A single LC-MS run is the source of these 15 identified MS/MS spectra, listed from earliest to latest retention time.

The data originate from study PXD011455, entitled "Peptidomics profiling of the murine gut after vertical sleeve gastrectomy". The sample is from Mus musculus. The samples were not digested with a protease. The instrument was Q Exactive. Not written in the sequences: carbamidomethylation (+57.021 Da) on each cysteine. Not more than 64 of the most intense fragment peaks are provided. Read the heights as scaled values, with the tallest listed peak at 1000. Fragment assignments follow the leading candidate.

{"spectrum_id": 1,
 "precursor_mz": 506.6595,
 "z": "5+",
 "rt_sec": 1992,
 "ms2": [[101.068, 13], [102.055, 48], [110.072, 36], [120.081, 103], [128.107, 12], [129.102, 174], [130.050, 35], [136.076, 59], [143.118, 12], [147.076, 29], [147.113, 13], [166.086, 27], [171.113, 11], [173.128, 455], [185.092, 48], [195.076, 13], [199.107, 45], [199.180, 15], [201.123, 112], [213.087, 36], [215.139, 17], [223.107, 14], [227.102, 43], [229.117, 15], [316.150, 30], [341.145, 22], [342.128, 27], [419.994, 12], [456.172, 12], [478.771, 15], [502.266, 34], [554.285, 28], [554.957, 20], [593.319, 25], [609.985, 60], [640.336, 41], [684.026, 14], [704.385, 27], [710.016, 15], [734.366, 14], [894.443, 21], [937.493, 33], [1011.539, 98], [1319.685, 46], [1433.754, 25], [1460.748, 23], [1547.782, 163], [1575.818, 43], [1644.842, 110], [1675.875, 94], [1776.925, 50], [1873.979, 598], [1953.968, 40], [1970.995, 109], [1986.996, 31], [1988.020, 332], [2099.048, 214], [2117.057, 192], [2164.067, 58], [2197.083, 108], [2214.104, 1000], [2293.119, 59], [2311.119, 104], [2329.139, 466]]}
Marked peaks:
  166.086 y1
  1460.748 y12
  1547.782 y13
  1675.875 y14
  1776.925 y15
  1873.979 y16
  937.493 y16++
  1988.020 y17
  2117.057 y18
  2214.104 y19
  2329.139 y20
  201.123 b2
  316.150 b3
  710.016 b19+++
  1970.995 y17-NH3
  2099.048 y18-H2O
  2197.083 y19-NH3
  2311.119 y20-H2O
  173.128 a2
  171.113 int. PT-CO
  185.092 int. DP-CO
  199.107 int. PT
  213.087 int. DP
  227.102 int. PE
  229.117 int. LD
  341.145 int. PEN
  342.128 int. DPE
  456.172 int. DPEN
  102.055 immonium E
  110.072 immonium H
  120.081 immonium F
Candidate: SLDPENPTKSCKSRGSNLRVHF, very strong, 99%
Calculated mass: 2528.2554 Da
Explained intensity: 79%
Protein match: Large ribosomal subunit protein uL22 (Rpl17, Q9CPR4)
Location: 5-26
Protein's organism: Mus musculus
Stretches of unproven order: S1-L2, C11-R19, V20-H21

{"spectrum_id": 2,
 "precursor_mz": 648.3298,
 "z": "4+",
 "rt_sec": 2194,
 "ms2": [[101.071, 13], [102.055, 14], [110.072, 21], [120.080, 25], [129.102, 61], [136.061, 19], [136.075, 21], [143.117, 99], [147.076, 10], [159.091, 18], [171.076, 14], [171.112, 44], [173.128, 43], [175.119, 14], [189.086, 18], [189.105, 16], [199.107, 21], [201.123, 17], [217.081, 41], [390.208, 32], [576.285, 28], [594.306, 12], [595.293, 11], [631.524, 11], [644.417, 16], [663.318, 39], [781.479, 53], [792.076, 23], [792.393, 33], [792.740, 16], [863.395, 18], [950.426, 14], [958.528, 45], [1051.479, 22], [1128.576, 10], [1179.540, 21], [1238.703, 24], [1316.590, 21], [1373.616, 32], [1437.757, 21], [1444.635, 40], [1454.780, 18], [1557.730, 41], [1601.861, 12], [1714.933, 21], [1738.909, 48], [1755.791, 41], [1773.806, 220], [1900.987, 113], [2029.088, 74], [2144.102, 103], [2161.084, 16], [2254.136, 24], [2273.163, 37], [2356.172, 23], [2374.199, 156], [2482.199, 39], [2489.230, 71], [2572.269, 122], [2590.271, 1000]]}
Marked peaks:
  175.119 y1
  1238.703 y12
  1454.780 y14
  1714.933 y16
  1900.987 y18
  2029.088 y19
  2144.102 y20
  2273.163 y21
  2374.199 y22
  792.076 y22+++
  594.306 y22++++
  2489.230 y23
  217.081 b2
  1437.757 y14-NH3
  1128.576 y21-NH3++
  2356.172 y22-H2O
  189.086 a2
  2590.271 prec
  102.055 immonium E
  120.080 immonium F
Candidate: TDTEDKGEFLSEGGGVRGPRVVER, strong, 90%
Calculated mass: 2589.2783 Da
Explained intensity: 56%
Protein match: Fibrinogen alpha chain (Fga, E9PV24)
Location: 20-43
Protein's organism: Mus musculus
Stretches of unproven order: G7-E8, F9-L10, S11-E12, G13-E23

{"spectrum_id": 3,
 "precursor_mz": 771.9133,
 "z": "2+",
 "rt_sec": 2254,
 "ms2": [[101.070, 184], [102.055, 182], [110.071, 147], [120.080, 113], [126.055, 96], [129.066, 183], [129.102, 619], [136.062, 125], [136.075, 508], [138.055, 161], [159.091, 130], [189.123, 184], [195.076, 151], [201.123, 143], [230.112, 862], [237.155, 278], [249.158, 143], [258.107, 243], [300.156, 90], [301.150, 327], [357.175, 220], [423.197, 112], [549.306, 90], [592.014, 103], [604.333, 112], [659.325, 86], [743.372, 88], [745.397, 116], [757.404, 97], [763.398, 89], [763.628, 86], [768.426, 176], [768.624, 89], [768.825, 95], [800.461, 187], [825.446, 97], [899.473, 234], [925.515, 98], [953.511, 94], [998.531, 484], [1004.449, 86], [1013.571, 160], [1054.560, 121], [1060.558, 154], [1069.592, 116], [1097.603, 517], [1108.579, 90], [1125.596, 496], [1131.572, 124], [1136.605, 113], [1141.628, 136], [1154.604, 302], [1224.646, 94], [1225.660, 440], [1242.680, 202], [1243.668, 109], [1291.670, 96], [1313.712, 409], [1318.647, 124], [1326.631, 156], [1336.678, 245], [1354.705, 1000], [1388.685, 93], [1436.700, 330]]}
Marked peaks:
  189.123 y2
  800.461 y8
  1013.571 y10
  1141.628 y11
  1242.680 y12
  1313.712 y13
  230.112 b2
  301.150 b3
  743.372 b7
  899.473 b8
  998.531 b9
  1097.603 b10
  549.306 b10++
  1225.660 b12
  1354.705 b13
  300.156 y3-H2O
  1136.605 b11-H2O
  604.333 b12-H2O++
  763.398 prec-NH3++
  129.066 int. GA
  258.107 int. GAE
  357.175 int. VGAE
  101.070 immonium Q
  102.055 immonium E
Candidate: TQATQNVRVVGAEVA, very strong, 99%
Calculated mass: 1541.8162 Da
Explained intensity: 51%
Stretches of unproven order: T1-Q2, N6-V7, G11-A12, V14-A15

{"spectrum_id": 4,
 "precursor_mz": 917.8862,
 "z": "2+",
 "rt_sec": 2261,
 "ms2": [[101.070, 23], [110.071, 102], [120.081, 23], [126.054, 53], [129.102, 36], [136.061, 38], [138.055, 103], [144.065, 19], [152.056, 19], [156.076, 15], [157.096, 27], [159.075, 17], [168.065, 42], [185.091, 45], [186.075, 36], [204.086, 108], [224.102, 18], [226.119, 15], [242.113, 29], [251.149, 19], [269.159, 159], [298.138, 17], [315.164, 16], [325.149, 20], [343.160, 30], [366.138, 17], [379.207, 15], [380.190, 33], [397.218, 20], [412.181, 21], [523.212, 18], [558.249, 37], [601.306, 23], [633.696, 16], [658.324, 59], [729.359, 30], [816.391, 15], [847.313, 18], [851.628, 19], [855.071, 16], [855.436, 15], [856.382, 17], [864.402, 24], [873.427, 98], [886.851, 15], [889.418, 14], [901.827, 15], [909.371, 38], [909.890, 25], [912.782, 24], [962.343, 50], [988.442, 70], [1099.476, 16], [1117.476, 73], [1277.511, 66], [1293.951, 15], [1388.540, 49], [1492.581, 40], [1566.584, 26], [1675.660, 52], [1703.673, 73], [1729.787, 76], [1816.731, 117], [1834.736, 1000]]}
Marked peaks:
  269.159 y2
  397.218 y3
  601.306 y5
  658.324 y6
  729.359 y7
  816.391 y8
  873.427 y9
  988.442 y10
  1117.476 y11
  1277.511 y12
  1492.581 y14
  185.091 b2
  242.113 b3
  343.160 b4
  558.249 b6
  847.313 b8
  962.343 b9
  1566.584 b16
  1703.673 b17
  251.149 y2-H2O
  379.207 y3-H2O
  380.190 y3-NH3
  856.382 y9-NH3
  1099.476 y11-H2O
  1388.540 y13-NH3
  224.102 b3-H2O
  325.149 b4-H2O
  412.181 b5-H2O
  157.096 a2
  315.164 a4
  1675.660 a17
  909.371 prec-NH3++
  101.070 immonium Q
  110.071 immonium H
  120.081 immonium F
Candidate: PSGTSQCEDGSAGGFQHL, very strong, 99%
Calculated mass: 1833.7588 Da
Explained intensity: 43%
Protein match: Cystathionine beta-synthase (Cbs, Q91WT9)
Location: 2-19
Protein's organism: Mus musculus
Stretches of unproven order: P1-S2, S5-Q6, G14-F15

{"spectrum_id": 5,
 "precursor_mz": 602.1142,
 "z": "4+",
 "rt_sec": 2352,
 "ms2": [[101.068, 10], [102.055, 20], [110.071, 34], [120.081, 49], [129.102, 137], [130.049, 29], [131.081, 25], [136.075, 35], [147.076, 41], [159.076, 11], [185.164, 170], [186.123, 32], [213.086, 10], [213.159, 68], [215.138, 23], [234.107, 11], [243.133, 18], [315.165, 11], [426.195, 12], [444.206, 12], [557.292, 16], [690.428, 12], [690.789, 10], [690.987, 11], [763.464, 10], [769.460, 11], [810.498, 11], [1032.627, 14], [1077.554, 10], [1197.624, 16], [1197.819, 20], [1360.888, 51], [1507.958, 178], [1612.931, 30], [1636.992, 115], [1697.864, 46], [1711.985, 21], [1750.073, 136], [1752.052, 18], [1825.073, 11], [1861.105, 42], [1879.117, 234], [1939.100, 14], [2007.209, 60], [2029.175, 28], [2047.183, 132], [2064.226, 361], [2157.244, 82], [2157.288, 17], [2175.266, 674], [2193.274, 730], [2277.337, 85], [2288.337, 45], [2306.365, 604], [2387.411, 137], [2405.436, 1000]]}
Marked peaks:
  1197.819 y10
  1360.888 y11
  1507.958 y12
  1636.992 y13
  1750.073 y14
  1879.117 y15
  2007.209 y16
  2064.226 y17
  1032.627 y17++
  2193.274 y18
  2306.365 y19
  769.460 y19+++
  213.159 b2
  129.102 y1-H2O
  186.123 y2-H2O
  1861.105 y15-H2O
  2175.266 y18-H2O
  2288.337 y19-H2O
  185.164 a2
  2405.436 prec
  215.138 int. LE-CO
  243.133 int. LE
  315.165 int. EGK
  444.206 int. EGKE
  102.055 immonium E
  120.081 immonium F
  136.075 immonium Y
Candidate: VLEGKELEFYLRKIKARKGK, very strong, 99%
Calculated mass: 2404.4318 Da
Explained intensity: 84%
Protein match: Small ribosomal subunit protein eS8 (Rps8, P62242)
Location: 189-208
Protein's organism: Mus musculus
Stretches of unproven order: L11-K20

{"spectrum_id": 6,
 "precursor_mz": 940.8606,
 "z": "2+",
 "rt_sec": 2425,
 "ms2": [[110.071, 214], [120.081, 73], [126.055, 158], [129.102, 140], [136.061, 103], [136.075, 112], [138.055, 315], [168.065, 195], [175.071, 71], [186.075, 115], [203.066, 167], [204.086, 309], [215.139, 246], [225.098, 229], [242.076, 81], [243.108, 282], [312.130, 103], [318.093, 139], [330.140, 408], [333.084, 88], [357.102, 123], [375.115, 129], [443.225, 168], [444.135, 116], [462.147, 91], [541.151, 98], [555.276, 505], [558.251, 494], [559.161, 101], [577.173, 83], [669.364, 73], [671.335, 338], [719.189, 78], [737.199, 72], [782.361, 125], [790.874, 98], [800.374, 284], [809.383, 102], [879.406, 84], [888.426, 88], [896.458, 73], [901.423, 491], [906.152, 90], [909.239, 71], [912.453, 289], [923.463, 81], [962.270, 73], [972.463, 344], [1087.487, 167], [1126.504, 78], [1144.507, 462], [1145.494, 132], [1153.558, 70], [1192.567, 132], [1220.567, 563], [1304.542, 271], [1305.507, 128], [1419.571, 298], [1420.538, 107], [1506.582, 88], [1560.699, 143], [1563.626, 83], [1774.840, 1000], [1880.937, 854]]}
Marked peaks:
  243.108 y2
  330.140 y3
  443.225 y4
  558.251 y5
  671.335 y6
  800.374 y7
  901.423 y8
  972.463 y9
  1087.487 y10
  1144.507 y11
  1304.542 y12
  1419.571 y13
  1506.582 y14
  1563.626 y15
  203.066 b2
  318.093 b3
  375.115 b4
  462.147 b5
  577.173 b6
  737.199 b7
  909.239 b9
  225.098 y2-H2O
  312.130 y3-H2O
  782.361 y7-H2O
  1126.504 y11-H2O
  357.102 b4-H2O
  444.135 b5-H2O
  559.161 b6-H2O
  719.189 b7-H2O
  962.270 b10-H2O
  175.071 a2
  333.084 int. DCG
  110.071 immonium H
Candidate: SDDGSDCGDATELDISHS, very strong, 99%
Calculated mass: 1879.7014 Da
Explained intensity: 49%
Stretches of unproven order: S1-D2, H17-S18

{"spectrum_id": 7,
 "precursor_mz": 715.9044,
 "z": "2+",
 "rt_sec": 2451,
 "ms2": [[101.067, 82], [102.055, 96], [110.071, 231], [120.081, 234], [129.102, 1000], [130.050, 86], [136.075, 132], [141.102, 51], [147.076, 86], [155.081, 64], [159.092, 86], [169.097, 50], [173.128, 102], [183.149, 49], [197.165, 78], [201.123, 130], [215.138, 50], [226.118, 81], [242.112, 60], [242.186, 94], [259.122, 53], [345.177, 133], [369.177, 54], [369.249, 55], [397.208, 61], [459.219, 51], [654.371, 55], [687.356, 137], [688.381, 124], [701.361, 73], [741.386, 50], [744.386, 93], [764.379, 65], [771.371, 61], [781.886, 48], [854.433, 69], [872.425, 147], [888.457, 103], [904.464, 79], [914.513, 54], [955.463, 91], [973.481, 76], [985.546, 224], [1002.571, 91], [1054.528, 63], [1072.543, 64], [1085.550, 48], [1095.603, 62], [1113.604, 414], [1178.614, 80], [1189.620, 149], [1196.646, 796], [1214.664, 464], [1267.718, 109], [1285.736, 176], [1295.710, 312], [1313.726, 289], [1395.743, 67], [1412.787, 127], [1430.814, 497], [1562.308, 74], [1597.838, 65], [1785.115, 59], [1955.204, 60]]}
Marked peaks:
  741.386 y7
  888.457 y8
  1189.620 y11
  242.186 b2
  914.513 b8
  985.546 b9
  1113.604 b10
  1214.664 b11
  1313.726 b12
  1095.603 b10-H2O
  1196.646 b11-H2O
  1295.710 b12-H2O
  110.071 immonium H
  120.081 immonium F
Candidate: KITTVFSHAQTVV, very strong, 99%
Calculated mass: 1429.7929 Da
Explained intensity: 39%
Stretches of unproven order: K1-I2, T3-V5, S7-H8

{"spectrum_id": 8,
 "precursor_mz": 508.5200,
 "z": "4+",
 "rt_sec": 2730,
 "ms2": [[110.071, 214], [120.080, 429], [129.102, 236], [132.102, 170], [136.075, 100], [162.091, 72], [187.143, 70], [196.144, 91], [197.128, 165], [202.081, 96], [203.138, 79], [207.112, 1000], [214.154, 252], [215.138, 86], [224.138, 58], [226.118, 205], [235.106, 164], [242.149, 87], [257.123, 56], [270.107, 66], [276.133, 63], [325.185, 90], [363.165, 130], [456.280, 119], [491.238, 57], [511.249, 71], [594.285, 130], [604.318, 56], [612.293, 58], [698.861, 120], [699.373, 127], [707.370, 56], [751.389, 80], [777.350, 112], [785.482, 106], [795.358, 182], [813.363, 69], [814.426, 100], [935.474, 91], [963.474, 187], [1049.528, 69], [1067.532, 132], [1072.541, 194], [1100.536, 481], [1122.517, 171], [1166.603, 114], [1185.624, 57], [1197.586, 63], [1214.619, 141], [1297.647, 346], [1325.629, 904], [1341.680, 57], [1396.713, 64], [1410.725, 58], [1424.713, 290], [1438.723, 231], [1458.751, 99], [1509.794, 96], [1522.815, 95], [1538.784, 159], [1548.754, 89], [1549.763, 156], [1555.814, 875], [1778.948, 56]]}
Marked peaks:
  132.102 y1
  456.280 y4
  1458.751 y12
  1555.814 y13
  235.106 b2
  363.165 b3
  1438.723 b12
  1538.784 y13-NH3
  1778.948 y15-H2O
  207.112 a2
  1410.725 a12
  325.185 int. PQV
  110.071 immonium H
  120.080 immonium F
Candidate: SFQLPAERFPQHHPQVI, strong, 90%
Calculated mass: 2030.0486 Da
Explained intensity: 35%
Protein match: Nidogen-1 (Nid1, P10493)
Location: 350-366
Protein's organism: Mus musculus
Stretches of unproven order: S1-F2, A6-H12, P14-V16

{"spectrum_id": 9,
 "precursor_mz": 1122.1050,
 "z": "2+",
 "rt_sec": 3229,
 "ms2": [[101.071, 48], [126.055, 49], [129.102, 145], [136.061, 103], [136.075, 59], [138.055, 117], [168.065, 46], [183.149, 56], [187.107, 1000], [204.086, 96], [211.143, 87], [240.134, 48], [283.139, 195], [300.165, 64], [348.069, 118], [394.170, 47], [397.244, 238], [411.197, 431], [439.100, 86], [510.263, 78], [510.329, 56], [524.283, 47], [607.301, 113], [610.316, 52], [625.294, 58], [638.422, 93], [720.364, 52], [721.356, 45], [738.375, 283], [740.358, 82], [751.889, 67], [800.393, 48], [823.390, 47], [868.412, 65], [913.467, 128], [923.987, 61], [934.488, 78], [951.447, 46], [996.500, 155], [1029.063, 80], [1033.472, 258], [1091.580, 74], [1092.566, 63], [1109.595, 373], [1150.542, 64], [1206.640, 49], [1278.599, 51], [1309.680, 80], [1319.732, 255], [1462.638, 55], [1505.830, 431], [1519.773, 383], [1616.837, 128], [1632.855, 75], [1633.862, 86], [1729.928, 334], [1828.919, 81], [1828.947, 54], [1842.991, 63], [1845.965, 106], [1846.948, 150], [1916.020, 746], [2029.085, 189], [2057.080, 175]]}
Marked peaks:
  187.107 y2
  397.244 y4
  510.329 y5
  638.422 y6
  1505.830 y14
  1633.862 y15
  1916.020 y18
  2029.085 y19
  610.316 b6
  738.375 b7
  934.488 b9
  1846.948 b17
  923.987 b17++
  2057.080 b19
  1029.063 b19++
  1616.837 y15-NH3
  720.364 b7-H2O
  721.356 b7-NH3
  1828.947 b17-H2O
  183.149 int. LP-CO
  211.143 int. LP
  283.139 int. PGQ
  411.197 int. PGQQ
  101.071 immonium Q
Candidate: VDLPGQQPVSEQAQQKLPLPA, strong, 90%
Calculated mass: 2242.1957 Da
Explained intensity: 53%
Protein match: Alpha-2-antiplasmin (Serpinf2, Q61247)
Location: 28-48
Protein's organism: Mus musculus
Stretches of unproven order: V1-D2, P4-Q6, P8-V9, S10-Q15, P18-L19, P20-A21

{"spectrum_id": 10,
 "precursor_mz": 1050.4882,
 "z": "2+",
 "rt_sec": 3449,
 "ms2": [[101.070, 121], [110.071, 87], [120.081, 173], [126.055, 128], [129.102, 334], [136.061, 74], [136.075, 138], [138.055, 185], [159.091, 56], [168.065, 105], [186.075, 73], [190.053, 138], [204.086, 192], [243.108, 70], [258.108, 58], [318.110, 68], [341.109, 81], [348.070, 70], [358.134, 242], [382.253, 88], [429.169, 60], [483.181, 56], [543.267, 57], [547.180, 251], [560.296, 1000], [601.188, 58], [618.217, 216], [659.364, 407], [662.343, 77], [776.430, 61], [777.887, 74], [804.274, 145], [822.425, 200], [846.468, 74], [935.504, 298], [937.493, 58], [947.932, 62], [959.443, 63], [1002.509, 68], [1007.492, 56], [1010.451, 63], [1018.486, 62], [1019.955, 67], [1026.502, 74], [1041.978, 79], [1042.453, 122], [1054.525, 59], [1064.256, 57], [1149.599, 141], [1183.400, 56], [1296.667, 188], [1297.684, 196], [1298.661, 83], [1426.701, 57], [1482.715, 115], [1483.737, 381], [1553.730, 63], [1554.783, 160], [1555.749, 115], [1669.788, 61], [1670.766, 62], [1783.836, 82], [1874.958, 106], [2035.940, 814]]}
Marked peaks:
  560.296 y4
  659.364 y5
  822.425 y6
  935.504 y7
  1149.599 y9
  1296.667 y10
  1482.715 y12
  190.053 b1
  318.110 b2
  547.180 b4
  618.217 b5
  804.274 b7
  543.267 y4-NH3
  483.181 b4-CH4SO
  601.188 b5-NH3
  1041.978 prec-NH3++
  243.108 int. QN
  258.108 int. AGE
  358.134 int. QND
  382.253 int. PRK
  429.169 int. QNDA
  101.070 immonium Q
  120.081 immonium F
  136.075 immonium Y
Candidate: [Acetyl]-M[Oxidation]QNDAGEFVDLYVPRKC, strong, 90%
Calculated mass: 2098.9452 Da
Explained intensity: 48%
Stretches of unproven order: N3-D4, G6-E7, V9-D10, P14-C17

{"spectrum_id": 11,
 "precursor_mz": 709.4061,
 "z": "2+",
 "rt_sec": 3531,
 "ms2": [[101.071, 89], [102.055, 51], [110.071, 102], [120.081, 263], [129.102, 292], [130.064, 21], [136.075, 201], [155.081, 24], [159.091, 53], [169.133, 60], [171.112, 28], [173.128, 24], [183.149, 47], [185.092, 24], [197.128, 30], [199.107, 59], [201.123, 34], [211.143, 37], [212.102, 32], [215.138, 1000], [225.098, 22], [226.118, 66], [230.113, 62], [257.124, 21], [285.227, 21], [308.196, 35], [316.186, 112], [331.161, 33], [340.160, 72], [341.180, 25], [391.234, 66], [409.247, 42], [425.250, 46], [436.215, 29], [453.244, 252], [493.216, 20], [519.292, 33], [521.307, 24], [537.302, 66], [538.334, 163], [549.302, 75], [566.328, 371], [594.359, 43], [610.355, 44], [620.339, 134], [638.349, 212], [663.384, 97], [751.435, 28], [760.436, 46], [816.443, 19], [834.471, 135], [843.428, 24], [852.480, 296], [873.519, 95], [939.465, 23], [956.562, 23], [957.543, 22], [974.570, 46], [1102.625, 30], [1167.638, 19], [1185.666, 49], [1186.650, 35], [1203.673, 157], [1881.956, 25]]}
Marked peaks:
  215.138 y2
  316.186 y3
  852.480 y8
  211.143 b2
  453.244 b4
  566.328 b5
  663.384 b6
  760.436 b7
  873.519 b8
  974.570 b9
  1102.625 b10
  1203.673 b11
  197.128 y2-H2O
  834.471 y8-H2O
  436.215 b4-NH3
  549.302 b5-NH3
  956.562 b9-H2O
  957.543 b9-NH3
  1185.666 b11-H2O
  1186.650 b11-NH3
  183.149 a2
  425.250 a4
  538.334 a5
  171.112 int. TP-CO
  199.107 int. TP
  212.102 int. TQ-H2O
  226.118 int. PQ
  230.113 int. TQ
  308.196 int. IPP
  331.161 int. TQT
  340.160 int. PQN
  409.247 int. PPLT
  537.302 int. PPLTQ
  638.349 int. PPLTQT
  101.071 immonium Q
Candidate: LPQNIPPLTQTPV, very strong, 99%
Calculated mass: 1416.7977 Da
Explained intensity: 70%
Protein match: Beta-casein (CSN2, P02666)
Location: 85-97
Protein's organism: Bos taurus
Stretches of unproven order: L1-P2, Q3-N4, P12-V13

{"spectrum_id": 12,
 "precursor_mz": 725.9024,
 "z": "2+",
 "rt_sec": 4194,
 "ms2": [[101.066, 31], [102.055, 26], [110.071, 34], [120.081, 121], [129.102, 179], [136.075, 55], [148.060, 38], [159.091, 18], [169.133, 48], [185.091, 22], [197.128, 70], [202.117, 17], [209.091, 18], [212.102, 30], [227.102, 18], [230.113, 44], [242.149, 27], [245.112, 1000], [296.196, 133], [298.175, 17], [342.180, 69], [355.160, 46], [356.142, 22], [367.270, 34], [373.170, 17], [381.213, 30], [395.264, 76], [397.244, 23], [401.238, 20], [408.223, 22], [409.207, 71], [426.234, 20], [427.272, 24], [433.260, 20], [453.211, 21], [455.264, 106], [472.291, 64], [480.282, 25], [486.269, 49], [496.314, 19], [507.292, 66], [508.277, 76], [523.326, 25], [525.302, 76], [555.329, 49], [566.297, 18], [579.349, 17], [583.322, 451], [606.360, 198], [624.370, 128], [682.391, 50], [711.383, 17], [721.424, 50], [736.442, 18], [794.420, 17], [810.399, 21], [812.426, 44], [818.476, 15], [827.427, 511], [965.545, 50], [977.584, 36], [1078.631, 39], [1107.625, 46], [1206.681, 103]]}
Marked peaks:
  148.060 y1
  245.112 y2
  373.170 y3
  827.427 y7
  230.113 b2
  426.234 b4
  525.302 b5
  624.370 b6
  721.424 b7
  818.476 b8
  965.545 b9
  1078.631 b10
  1206.681 b11
  227.102 y2-H2O
  355.160 y3-H2O
  356.142 y3-NH3
  810.399 y7-NH3
  212.102 b2-H2O
  408.223 b4-H2O
  409.207 b4-NH3
  507.292 b5-H2O
  508.277 b5-NH3
  606.360 b6-H2O
  202.117 a2
  169.133 int. PV-CO
  197.128 int. PV
  242.149 int. LQ
  296.196 int. PVV
  298.175 int. TPV
  342.180 int. PPF
  395.264 int. PVVV
  397.244 int. TPVV
  455.264 int. PPFL
  486.269 int. PFLQ
  583.322 int. PPFLQ
  102.055 immonium E
  120.081 immonium F
Candidate: QTPVVVPPFLQPE, very strong, 99%
Calculated mass: 1449.7868 Da
Explained intensity: 80%
Protein match: Beta-casein (CSN2, P02666)
Location: 94-106
Protein's organism: Bos taurus
Stretches of unproven order: Q1-T2, P3-V4

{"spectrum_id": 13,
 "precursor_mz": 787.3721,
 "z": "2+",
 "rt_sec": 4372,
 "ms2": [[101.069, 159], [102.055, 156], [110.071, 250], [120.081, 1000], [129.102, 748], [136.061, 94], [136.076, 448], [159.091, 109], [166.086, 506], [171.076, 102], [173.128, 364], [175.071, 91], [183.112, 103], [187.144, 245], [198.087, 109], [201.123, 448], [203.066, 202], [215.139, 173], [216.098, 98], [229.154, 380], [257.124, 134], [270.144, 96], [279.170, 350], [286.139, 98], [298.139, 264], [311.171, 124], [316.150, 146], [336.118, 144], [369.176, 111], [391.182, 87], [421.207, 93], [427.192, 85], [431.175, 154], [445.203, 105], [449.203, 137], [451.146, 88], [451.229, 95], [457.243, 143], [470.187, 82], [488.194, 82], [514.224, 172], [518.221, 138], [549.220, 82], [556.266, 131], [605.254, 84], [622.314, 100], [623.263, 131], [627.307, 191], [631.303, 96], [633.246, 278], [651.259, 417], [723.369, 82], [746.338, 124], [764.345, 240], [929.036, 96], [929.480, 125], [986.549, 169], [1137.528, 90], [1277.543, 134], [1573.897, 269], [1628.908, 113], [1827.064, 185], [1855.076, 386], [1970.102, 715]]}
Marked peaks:
  166.086 y1
  279.170 y2
  622.314 y6
  723.369 y7
  203.066 b2
  316.150 b3
  431.175 b4
  488.194 b5
  651.259 b6
  764.345 b7
  298.139 b3-H2O
  470.187 b5-H2O
  633.246 b6-H2O
  746.338 b7-H2O
  175.071 a2
  623.263 a6
  198.087 int. GAS-H2O
  216.098 int. GAS
  257.124 int. QGA
  286.139 int. LDG
  336.118 int. DGY
  421.207 int. GYIS
  449.203 int. LDGY
  120.081 immonium F
  136.076 immonium Y
Candidate: DSLDGYISTQGASLF, very strong, 99%
Calculated mass: 1572.7308 Da
Explained intensity: 43%
Protein match: Plasminogen (Plg, P20918)
Location: 20-34
Protein's organism: Mus musculus
Stretches of unproven order: D1-S2, Q10-S13

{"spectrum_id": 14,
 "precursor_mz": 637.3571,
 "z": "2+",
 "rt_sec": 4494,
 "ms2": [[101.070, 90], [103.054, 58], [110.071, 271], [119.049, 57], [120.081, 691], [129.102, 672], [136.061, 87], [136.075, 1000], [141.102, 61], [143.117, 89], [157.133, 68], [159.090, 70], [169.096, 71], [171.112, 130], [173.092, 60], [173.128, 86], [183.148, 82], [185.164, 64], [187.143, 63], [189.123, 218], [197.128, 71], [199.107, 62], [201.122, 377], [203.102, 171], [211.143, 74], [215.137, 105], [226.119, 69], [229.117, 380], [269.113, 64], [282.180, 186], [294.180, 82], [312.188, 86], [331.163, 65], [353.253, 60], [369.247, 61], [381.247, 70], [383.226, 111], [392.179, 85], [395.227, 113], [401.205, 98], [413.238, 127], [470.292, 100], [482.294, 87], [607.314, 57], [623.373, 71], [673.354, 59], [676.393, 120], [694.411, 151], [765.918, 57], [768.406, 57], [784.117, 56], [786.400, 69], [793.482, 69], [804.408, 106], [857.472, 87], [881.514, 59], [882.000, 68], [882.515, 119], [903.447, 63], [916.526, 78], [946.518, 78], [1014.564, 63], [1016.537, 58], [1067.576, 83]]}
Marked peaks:
  189.123 y2
  470.292 y5
  882.515 y9
  229.117 b2
  392.179 b3
  804.408 b7
  1014.564 b9
  171.112 y2-H2O
  786.400 b7-H2O
  1067.576 b10-H2O
  201.122 a2
  282.180 int. PLA
  294.180 int. PTL-H2O
  312.188 int. PTL
  381.247 int. PLAV
  383.226 int. TPLA
  413.238 int. PTLT
  623.373 int. PTLTPL
  136.075 immonium Y
Candidate: DLYPTLTPLAVA, strong, 90%
Calculated mass: 1272.6966 Da
Explained intensity: 42%
Protein match: Bifunctional purine biosynthesis protein ATIC (Atic, Q9CWJ9)
Location: 291-302
Protein's organism: Mus musculus
Stretches of unproven order: D1-L2, P4-T7, P8-L9, V11-A12

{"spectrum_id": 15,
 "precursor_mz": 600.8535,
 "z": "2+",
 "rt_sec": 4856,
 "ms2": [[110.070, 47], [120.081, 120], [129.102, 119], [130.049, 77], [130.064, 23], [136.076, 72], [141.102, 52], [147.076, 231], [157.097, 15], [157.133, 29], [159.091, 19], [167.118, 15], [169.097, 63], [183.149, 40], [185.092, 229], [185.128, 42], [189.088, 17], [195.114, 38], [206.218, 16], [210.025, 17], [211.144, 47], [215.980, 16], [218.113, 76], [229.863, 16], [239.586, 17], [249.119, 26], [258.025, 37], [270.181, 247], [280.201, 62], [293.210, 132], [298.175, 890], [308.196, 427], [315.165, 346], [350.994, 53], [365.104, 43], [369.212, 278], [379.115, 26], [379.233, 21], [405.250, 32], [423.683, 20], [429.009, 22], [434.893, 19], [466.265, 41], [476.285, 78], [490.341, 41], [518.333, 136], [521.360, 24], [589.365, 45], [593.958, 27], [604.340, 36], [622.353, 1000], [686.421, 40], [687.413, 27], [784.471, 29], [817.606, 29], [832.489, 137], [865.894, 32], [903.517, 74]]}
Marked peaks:
  147.076 y1
  218.113 y2
  315.165 y3
  622.353 y6
  832.489 y8
  185.092 b2
  298.175 b3
  369.212 b4
  466.265 b5
  130.049 y1-NH3
  157.097 a2
  270.181 a3
  141.102 int. AP-CO
  157.133 int. AL-CO
  167.118 int. PP-CO
  169.097 int. AP
  183.149 int. PL-CO
  185.128 int. AL
  195.114 int. PP
  211.144 int. PL
  308.196 int. PLP
  379.233 int. APLP
  405.250 int. PLPP
  476.285 int. PPLPA
  518.333 int. PLPPL
Candidate: [Acetyl]-AALAPLPPLPAQ, very strong, 99%
Calculated mass: 1199.6914 Da
Explained intensity: 77%
Protein match: Vacuolar protein sorting-associated protein VTA1 homolog (Vta1, Q9CR26)
Location: 2-13
Protein's organism: Mus musculus
Stretches of unproven order: A1-A2, P7-L9